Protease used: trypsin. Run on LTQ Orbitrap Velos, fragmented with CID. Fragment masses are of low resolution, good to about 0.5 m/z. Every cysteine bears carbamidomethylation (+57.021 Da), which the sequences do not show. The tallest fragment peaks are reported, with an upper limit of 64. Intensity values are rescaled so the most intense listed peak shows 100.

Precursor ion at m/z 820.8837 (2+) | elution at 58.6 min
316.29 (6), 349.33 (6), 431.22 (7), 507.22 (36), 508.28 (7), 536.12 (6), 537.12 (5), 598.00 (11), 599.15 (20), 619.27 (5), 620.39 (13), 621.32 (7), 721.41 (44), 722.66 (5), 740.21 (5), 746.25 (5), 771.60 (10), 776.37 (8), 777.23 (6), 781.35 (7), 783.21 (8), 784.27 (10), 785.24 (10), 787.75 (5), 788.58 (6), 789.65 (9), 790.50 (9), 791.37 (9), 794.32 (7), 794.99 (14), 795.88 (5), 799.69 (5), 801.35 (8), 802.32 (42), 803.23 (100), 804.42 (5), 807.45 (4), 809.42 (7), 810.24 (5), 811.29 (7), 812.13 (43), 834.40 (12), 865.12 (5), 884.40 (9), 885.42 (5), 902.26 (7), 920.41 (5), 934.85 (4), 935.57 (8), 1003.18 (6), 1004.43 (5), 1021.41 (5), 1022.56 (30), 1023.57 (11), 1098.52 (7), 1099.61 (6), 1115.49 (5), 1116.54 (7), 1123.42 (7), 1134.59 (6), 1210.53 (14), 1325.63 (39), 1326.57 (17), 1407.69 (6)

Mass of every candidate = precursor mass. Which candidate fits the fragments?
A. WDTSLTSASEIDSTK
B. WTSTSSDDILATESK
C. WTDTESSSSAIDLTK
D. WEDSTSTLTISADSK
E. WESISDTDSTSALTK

Answer: D

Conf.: confident, 99%
Interpreted peaks: [(507.22, "y5"), (620.39, "y6"), (721.41, "y7"), (834.40, "y8"), (935.57, "y9"), (1022.56, "y10"), (1210.53, "y12"), (1325.63, "y13"), (431.22, "b3"), (619.27, "b5"), (807.45, "b7"), (920.41, "b8"), (1021.41, "b9"), (1134.59, "b10"), (1407.69, "b13"), (1116.54, "b10-H2O"), (812.13, "precursor-H2O^2"), (508.28, "y5 13C"), (621.32, "y6 13C"), (1023.57, "y10 13C"), (1326.57, "y13 13C")]